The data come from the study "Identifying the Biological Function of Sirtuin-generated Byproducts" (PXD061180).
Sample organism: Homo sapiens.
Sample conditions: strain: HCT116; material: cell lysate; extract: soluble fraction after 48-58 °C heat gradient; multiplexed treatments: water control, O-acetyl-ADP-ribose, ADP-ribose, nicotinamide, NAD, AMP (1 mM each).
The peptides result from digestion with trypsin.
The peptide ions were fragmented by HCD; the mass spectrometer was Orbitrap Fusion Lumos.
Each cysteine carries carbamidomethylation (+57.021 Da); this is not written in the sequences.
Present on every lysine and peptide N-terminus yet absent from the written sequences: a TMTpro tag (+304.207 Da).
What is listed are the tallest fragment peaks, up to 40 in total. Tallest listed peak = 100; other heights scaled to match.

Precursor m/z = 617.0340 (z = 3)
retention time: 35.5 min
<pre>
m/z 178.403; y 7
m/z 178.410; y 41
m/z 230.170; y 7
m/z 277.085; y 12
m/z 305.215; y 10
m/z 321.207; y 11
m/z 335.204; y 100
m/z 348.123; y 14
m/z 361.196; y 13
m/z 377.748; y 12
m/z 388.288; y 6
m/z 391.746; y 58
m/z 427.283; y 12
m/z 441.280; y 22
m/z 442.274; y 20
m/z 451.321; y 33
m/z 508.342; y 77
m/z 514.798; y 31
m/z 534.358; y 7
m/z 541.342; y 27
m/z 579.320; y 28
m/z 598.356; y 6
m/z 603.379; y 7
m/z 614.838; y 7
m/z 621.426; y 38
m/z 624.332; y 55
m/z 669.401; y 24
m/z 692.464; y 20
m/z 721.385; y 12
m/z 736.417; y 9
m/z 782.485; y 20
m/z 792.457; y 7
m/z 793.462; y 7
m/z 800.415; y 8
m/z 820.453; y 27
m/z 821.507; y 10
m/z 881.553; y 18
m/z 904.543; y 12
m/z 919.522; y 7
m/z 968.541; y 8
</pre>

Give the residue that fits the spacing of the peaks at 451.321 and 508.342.
Gap: 57.021 | Match: glycine (G) | Residue mass: 57.021

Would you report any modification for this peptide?
Yes, this peptide has oxidation on M6.

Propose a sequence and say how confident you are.
HVQLVM[+15.9949]EAIGK (very strong, 99%)

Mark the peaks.
* 451.321 = y1
* 508.342 = y2
* 621.426 = y3
* 692.464 = y4
* 821.507 = y5
* 968.541 = y6
* 442.274 = b1
* 541.342 = b2
* 669.401 = b3
* 335.204 = b3^2
* 782.485 = b4
* 391.746 = b4^2
* 881.553 = b5
* 441.280 = b5^2
* 514.798 = b6^2
* 579.320 = b7^2
* 614.838 = b8^2
* 904.543 = y6-CH4SO
* 277.085 = internal M[+15.9949]E
* 348.123 = internal M[+15.9949]EA
* 305.215 = cleaved tag

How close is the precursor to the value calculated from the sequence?
Expected m/z 617.0336; deviation +0.7 ppm.

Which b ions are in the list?
b1, b2, b3, b4, b5, b6, b7 and b8.

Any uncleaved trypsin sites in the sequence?
Zero missed sites.